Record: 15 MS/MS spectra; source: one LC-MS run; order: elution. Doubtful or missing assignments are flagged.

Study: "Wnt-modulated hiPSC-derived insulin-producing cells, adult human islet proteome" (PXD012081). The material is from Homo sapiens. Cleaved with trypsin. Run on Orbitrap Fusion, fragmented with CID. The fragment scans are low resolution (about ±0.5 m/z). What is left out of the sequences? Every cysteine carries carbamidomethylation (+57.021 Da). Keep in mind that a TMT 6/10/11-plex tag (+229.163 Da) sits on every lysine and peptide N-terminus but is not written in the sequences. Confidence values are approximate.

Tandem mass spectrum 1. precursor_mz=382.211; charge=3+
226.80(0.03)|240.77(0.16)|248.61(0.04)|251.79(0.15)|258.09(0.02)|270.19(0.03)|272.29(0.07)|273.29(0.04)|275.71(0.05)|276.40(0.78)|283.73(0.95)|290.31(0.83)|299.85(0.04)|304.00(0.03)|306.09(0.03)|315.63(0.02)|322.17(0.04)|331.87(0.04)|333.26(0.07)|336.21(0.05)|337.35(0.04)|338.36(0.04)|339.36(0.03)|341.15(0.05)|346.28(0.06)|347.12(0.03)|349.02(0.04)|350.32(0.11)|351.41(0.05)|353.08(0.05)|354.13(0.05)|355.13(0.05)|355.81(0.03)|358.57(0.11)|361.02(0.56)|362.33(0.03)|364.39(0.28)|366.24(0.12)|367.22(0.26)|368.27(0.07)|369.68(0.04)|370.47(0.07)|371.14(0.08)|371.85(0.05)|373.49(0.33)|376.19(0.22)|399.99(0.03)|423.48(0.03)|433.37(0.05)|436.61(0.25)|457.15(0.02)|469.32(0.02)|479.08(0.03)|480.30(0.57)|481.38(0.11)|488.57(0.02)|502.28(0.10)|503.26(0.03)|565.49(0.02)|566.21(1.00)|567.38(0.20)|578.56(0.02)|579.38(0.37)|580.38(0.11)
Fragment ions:
m/z 322.17: y2
m/z 566.21: y4
m/z 283.73: y4²⁺
m/z 367.22: b1
m/z 480.30: b2
m/z 240.77: b2²⁺
m/z 579.38: b3
m/z 290.31: b3²⁺
m/z 376.19: precursor-H2O³⁺
m/z 368.27: b1 iso1
m/z 481.38: b2 iso1
m/z 567.38: y4 iso1
m/z 580.38: b3 iso1
Likeliest peptide: HIVPM[+15.9949]M[+15.9949]R, 90%
Neutral mass: 1143.611 Da

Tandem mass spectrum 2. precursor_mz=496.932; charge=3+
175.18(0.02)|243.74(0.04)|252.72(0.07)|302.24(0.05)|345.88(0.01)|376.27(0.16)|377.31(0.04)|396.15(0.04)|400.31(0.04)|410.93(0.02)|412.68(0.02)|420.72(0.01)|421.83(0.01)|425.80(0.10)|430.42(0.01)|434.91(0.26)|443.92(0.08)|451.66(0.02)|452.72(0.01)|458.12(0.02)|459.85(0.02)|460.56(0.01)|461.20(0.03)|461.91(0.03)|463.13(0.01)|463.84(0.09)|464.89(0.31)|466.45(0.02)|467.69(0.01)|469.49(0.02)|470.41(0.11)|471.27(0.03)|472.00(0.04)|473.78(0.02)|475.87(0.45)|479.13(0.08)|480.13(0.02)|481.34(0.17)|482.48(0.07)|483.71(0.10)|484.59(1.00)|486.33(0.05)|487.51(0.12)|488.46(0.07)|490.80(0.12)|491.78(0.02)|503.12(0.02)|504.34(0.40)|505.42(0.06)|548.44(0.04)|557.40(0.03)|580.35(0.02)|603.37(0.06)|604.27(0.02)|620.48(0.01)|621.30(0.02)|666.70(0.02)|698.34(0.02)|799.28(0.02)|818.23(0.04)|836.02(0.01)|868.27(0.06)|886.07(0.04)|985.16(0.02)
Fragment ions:
m/z 376.27: y1
m/z 504.34: y2
m/z 252.72: y2²⁺
m/z 603.37: y3
m/z 302.24: y3²⁺
m/z 396.15: y5²⁺
m/z 698.34: b4
m/z 799.28: b5
m/z 400.31: b5²⁺
m/z 443.92: b6²⁺
m/z 486.33: y2-H2O
m/z 434.91: b6-H2O²⁺
m/z 484.59: b7-H2O²⁺
m/z 505.42: y2 iso1
m/z 604.27: y3 iso1
Likeliest peptide: M[+15.9949]SSM[+15.9949]TSVQK, 99%
Neutral mass: 1487.774 Da

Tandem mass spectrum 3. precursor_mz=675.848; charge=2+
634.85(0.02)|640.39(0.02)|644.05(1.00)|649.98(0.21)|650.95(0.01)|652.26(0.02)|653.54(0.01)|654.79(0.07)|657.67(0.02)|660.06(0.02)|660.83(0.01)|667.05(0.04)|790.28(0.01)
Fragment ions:
m/z 652.26: b4
m/z 667.05: precursor-H2O²⁺
Likeliest peptide: STSM[+15.9949]PQLGER, 60% or something unlisted, 40%
Neutral mass: 1349.681 Da

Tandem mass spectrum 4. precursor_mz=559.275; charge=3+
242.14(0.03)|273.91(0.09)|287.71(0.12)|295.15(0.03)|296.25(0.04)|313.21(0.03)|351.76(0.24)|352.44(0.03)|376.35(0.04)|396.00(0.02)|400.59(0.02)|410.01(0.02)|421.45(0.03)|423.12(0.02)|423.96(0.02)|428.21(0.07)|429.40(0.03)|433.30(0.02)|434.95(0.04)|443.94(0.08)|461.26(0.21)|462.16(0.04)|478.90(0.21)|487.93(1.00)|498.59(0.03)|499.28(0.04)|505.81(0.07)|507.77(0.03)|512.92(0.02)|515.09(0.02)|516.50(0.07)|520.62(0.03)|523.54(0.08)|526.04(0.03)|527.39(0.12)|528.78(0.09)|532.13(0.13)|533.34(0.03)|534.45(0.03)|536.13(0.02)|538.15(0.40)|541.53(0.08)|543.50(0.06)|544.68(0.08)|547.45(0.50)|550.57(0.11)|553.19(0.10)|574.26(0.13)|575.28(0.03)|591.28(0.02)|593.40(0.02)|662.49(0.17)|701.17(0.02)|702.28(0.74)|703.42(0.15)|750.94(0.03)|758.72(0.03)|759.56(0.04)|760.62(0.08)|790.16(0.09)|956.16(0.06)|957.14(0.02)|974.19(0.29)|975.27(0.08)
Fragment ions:
m/z 547.45: y4
m/z 662.49: y5
m/z 790.16: y6
m/z 974.19: y8
m/z 487.93: y8²⁺
m/z 461.26: b2
m/z 574.26: b3
m/z 287.71: b3²⁺
m/z 702.28: b4
m/z 351.76: b4²⁺
m/z 443.94: b6²⁺
m/z 478.90: y8-H2O²⁺
m/z 553.19: precursor-H2O³⁺
m/z 462.16: b2 iso1
m/z 575.28: b3 iso1
m/z 703.42: b4 iso1
m/z 975.27: y8 iso1
Likeliest peptide: ACLQPSQDPQM[+15.9949]R, 99%
Neutral mass: 1674.803 Da

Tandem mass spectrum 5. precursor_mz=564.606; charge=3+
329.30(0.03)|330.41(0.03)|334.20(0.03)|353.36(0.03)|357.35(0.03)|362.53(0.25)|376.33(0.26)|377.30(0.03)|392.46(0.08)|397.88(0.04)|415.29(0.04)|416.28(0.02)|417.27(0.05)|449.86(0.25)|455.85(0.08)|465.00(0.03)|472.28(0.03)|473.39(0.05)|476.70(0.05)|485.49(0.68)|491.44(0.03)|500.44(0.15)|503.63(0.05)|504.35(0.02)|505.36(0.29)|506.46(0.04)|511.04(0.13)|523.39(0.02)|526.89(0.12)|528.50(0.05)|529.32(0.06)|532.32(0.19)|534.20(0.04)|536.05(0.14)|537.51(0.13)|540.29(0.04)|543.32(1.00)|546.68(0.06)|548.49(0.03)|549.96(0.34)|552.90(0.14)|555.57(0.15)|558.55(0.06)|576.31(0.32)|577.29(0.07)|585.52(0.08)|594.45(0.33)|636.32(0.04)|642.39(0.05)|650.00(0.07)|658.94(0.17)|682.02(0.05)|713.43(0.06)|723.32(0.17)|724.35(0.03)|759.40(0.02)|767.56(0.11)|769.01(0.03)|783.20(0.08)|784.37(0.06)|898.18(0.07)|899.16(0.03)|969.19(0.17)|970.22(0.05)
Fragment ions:
m/z 376.33: y1
m/z 505.36: y2
m/z 576.31: y3
m/z 723.32: y4
m/z 636.32: b3
m/z 783.20: b4
m/z 898.18: b5
m/z 449.86: b5²⁺
m/z 969.19: b6
m/z 485.49: b6²⁺
m/z 594.45: b8²⁺
m/z 549.96: b7-H2O²⁺
m/z 658.94: b9²⁺ or y9-H2O²⁺
m/z 377.30: y1 iso1
m/z 506.46: y2 iso1
m/z 577.29: y3 iso1
m/z 724.35: y4 iso1
m/z 899.16: b5 iso1
m/z 970.22: b6 iso1
Likeliest peptide: QDYM[+15.9949]DAM[+15.9949]AEK, 99%
Neutral mass: 1690.796 Da

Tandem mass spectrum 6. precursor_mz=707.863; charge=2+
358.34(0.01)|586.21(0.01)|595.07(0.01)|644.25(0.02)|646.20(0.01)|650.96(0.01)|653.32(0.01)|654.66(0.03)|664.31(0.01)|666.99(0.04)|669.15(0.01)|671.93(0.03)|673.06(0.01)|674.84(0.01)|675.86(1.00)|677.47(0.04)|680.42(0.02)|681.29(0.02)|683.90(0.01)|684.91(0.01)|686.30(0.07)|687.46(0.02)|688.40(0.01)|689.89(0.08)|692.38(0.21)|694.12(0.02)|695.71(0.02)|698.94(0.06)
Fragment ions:
m/z 698.94: precursor-H2O²⁺
Likeliest peptide: QVEM[+15.9949]SYGTVR, 90%
Neutral mass: 1413.711 Da

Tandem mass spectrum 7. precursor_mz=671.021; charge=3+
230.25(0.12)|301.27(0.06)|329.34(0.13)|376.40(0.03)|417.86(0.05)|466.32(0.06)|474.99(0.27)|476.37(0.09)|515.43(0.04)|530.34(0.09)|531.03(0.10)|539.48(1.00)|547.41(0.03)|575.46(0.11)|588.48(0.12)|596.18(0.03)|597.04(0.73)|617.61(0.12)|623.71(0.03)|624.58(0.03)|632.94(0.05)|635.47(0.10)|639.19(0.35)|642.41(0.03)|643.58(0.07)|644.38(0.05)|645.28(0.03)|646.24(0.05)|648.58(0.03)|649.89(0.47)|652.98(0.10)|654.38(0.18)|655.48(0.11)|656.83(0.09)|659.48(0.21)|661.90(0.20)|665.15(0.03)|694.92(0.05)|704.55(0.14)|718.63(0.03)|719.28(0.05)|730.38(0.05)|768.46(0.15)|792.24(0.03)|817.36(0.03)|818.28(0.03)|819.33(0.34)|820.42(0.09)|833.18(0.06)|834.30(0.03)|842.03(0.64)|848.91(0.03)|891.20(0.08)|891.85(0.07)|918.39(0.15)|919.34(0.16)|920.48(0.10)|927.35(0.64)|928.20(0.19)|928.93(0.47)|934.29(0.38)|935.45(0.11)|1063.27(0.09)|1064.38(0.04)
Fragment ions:
m/z 417.86: y5²⁺
m/z 474.99: y6²⁺
m/z 539.48: y7²⁺
m/z 597.04: y8²⁺
m/z 654.38: y9²⁺
m/z 768.46: y11²⁺
m/z 842.03: y12²⁺
m/z 329.34: b1
m/z 476.37: b2
m/z 575.46: b3
m/z 704.55: b4
m/z 819.33: b5
m/z 632.94: b9²⁺
m/z 919.34: b12²⁺
m/z 515.43: y2-NH3
m/z 642.41: y3-H2O
m/z 530.34: y7-H2O²⁺
m/z 301.27: a1
m/z 547.41: a3
m/z 820.42: b5 iso1
Likeliest peptide: VFVEDDENSSQKR, 99%
Neutral mass: 2010.041 Da

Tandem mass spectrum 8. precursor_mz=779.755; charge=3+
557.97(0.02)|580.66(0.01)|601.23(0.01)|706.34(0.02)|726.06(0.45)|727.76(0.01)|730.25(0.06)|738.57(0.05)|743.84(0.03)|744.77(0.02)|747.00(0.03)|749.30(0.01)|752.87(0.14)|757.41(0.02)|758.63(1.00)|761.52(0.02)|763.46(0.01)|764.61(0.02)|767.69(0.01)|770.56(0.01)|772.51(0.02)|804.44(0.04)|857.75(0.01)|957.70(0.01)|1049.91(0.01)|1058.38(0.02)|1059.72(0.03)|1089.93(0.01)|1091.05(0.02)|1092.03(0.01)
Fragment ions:
m/z 804.44: y11²⁺
m/z 730.25: b4
Likeliest peptide: ELEELRDKNESLTM[+15.9949]R, 90%
Neutral mass: 2336.243 Da

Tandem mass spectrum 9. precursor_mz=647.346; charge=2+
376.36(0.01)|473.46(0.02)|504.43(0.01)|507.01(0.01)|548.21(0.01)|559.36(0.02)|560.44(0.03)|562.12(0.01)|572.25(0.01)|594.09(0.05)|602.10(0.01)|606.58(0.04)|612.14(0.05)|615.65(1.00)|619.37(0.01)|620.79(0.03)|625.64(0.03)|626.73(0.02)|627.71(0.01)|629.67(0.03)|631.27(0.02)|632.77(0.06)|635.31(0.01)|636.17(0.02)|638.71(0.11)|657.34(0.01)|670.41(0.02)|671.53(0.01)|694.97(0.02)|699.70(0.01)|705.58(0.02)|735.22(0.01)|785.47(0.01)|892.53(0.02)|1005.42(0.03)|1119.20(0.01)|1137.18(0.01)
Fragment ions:
m/z 559.36: b3
Likeliest peptide: TVEWLNM[+15.9949]R, 55% or SRVCRCAR, 15% or something unlisted, 30%
Neutral mass: 1292.677 Da

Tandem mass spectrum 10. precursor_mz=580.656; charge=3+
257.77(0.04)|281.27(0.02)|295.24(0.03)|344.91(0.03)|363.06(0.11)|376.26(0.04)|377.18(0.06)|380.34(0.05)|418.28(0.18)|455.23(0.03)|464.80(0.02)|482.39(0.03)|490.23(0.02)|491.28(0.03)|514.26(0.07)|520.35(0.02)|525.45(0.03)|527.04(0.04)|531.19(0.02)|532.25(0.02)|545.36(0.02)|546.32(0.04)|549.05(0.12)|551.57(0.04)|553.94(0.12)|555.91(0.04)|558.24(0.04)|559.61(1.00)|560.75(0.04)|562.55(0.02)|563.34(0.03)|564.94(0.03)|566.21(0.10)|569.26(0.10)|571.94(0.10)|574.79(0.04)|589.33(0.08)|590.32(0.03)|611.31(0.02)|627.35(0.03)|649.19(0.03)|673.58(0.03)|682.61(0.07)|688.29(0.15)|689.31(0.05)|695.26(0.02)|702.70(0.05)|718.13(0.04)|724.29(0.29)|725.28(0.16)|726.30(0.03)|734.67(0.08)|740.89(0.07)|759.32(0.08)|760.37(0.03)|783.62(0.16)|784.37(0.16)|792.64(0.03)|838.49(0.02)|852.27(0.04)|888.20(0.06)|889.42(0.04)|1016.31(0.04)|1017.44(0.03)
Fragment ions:
m/z 514.26: y4
m/z 627.35: y5
m/z 724.29: y6
m/z 363.06: y6²⁺
m/z 852.27: y7
m/z 491.28: y8²⁺
m/z 490.23: b2
m/z 589.33: b3
m/z 688.29: b4
m/z 759.32: b5
m/z 783.62: b12²⁺
m/z 590.32: b3 iso1
m/z 689.31: b4 iso1
m/z 725.28: y6 iso1
m/z 760.37: b5 iso1
Likeliest peptide: M[+15.9949]LVVAEQPLHAMR, 99%
Neutral mass: 1738.946 Da

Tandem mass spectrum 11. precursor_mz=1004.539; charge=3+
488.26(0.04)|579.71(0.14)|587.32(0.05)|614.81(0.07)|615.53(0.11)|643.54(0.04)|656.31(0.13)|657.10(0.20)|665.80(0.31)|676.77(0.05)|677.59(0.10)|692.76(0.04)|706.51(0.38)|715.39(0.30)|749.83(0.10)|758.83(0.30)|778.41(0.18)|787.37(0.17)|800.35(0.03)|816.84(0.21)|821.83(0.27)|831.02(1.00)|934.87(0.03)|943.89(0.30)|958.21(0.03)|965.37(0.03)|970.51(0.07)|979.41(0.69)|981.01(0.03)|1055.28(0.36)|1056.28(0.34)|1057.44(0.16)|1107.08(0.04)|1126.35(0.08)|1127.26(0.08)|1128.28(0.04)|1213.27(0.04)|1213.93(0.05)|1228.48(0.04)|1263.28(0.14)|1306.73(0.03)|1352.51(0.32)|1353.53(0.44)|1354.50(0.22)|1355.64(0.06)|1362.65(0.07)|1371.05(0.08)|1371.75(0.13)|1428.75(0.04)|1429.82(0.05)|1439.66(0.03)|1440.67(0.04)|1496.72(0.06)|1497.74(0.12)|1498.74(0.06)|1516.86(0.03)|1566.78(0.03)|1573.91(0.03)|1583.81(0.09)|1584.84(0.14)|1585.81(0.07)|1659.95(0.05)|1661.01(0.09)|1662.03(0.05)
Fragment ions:
m/z 488.26: y4
m/z 800.35: y7
m/z 1055.28: y10
m/z 1352.51: y13
m/z 676.77: y13²⁺
m/z 1439.66: y14
m/z 1496.72: y15
m/z 1583.81: y16
m/z 579.71: b6²⁺
m/z 614.81: b7²⁺
m/z 665.80: b8²⁺
m/z 1428.75: b9
m/z 715.39: b9²⁺
m/z 758.83: b10²⁺
m/z 787.37: b11²⁺
m/z 1659.95: b12
m/z 943.89: b14²⁺
m/z 979.41: b15²⁺
m/z 1371.05: b23²⁺
m/z 1566.78: y16-NH3
m/z 1497.74: b10-H2O
m/z 821.83: b12-H2O²⁺ or b12-NH3²⁺
m/z 1498.74: b10-H2O iso1
Likeliest peptide: KELQAEATVSGSPEAPGTNVVSEPR, 99%
Neutral mass: 3010.595 Da

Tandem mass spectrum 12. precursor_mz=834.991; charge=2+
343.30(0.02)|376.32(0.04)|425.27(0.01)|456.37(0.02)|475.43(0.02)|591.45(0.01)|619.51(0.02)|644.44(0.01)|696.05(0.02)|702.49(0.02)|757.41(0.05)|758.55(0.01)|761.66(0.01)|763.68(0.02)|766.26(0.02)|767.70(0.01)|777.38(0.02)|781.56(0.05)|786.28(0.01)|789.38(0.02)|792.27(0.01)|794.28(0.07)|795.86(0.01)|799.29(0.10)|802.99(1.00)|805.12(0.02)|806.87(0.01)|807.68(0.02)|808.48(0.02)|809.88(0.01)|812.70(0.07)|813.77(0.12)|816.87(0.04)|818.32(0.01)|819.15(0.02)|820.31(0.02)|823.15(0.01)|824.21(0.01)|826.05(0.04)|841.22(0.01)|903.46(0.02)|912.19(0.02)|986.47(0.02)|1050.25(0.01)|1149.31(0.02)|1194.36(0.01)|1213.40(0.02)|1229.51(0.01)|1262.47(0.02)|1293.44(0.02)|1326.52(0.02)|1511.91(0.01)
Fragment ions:
m/z 376.32: y1
m/z 903.46: y6
m/z 619.51: b3
m/z 799.29: y5-NH3
m/z 826.05: precursor-H2O²⁺
Likeliest peptide: ILYM[+15.9949]SNNLVK, 90%
Neutral mass: 1667.967 Da

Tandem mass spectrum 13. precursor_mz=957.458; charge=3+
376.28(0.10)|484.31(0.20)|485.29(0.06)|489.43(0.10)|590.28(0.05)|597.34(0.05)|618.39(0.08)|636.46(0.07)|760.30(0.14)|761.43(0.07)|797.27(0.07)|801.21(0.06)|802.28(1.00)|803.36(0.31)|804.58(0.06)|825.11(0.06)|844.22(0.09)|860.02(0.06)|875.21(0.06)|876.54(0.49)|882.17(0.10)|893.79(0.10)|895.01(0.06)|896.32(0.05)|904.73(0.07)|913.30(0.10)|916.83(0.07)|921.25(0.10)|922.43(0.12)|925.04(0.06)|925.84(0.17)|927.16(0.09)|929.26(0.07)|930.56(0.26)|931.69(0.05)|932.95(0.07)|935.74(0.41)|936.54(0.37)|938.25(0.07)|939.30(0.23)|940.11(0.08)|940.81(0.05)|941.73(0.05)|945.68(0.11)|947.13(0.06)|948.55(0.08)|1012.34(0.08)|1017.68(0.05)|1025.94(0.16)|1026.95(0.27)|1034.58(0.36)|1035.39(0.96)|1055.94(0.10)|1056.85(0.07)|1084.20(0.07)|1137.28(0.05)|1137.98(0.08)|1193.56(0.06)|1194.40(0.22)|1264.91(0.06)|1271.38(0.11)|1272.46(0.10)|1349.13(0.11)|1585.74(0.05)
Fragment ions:
m/z 484.31: y4
m/z 597.34: y5
m/z 760.30: y6
m/z 875.21: y7
m/z 1012.34: y8
m/z 1271.38: y11
m/z 636.46: y11²⁺
m/z 801.21: y14²⁺
m/z 893.79: y16²⁺
m/z 1035.39: y19²⁺
m/z 590.28: b3
m/z 802.28: b5
m/z 1055.94: b18²⁺
m/z 1194.40: b20²⁺
m/z 1025.94: y19-H2O²⁺
m/z 938.25: b7-H2O
m/z 921.25: b16-H2O²⁺ or b16-NH3²⁺
m/z 485.29: y4 iso1
m/z 761.43: y6 iso1
m/z 803.36: b5 iso1
m/z 1272.46: y11 iso1
Likeliest peptide: LCSPDPGQANNSEGSDHDYLPLVR, 90%
Neutral mass: 2869.352 Da

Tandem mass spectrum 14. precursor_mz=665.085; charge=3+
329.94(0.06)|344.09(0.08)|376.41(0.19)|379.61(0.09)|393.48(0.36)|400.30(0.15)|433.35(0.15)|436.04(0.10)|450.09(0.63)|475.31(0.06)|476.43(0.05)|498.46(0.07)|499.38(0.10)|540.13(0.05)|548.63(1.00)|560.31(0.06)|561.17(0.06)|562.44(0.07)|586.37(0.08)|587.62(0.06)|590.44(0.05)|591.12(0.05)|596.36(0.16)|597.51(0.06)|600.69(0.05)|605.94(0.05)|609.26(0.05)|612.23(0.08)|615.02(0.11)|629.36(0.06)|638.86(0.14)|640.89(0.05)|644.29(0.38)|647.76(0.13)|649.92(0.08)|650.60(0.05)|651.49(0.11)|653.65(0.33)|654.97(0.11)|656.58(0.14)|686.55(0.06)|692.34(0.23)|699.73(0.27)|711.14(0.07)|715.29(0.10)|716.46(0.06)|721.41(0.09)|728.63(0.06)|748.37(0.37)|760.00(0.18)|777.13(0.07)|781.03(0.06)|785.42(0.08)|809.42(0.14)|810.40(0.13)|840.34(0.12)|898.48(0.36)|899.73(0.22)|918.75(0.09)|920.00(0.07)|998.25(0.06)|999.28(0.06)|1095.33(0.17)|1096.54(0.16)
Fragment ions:
m/z 376.41: y1
m/z 433.35: y2
m/z 596.36: y3
m/z 548.63: y8²⁺
m/z 686.55: b2
m/z 344.09: b2²⁺
m/z 785.42: b3
m/z 393.48: b3²⁺
m/z 898.48: b4
m/z 450.09: b4²⁺
m/z 498.46: b5²⁺
m/z 590.44: b7²⁺
m/z 699.73: b9²⁺
m/z 781.03: b10²⁺
m/z 809.42: b11²⁺
m/z 597.51: y3 iso1
Likeliest peptide: KVVIPPSFAYGK, 99%
Neutral mass: 1992.233 Da

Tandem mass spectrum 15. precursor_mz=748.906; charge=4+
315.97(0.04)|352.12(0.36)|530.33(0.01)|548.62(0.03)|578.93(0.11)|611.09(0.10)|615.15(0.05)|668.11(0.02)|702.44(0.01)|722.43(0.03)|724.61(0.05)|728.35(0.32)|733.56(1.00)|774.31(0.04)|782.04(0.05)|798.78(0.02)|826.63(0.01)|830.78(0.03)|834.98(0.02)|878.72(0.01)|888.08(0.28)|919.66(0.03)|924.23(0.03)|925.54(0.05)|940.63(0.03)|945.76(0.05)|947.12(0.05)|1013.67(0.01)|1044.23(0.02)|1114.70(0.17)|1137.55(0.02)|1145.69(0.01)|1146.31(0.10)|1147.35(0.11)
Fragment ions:
m/z 1147.35: y8
m/z 1146.31: y18²⁺
m/z 702.44: b2
m/z 352.12: b2²⁺
m/z 774.31: b10²⁺
m/z 940.63: b5-NH3
Likeliest peptide: KDPTGM[+15.9949]DPDDIWQLSSSLKR, 90%
Neutral mass: 2991.595 Da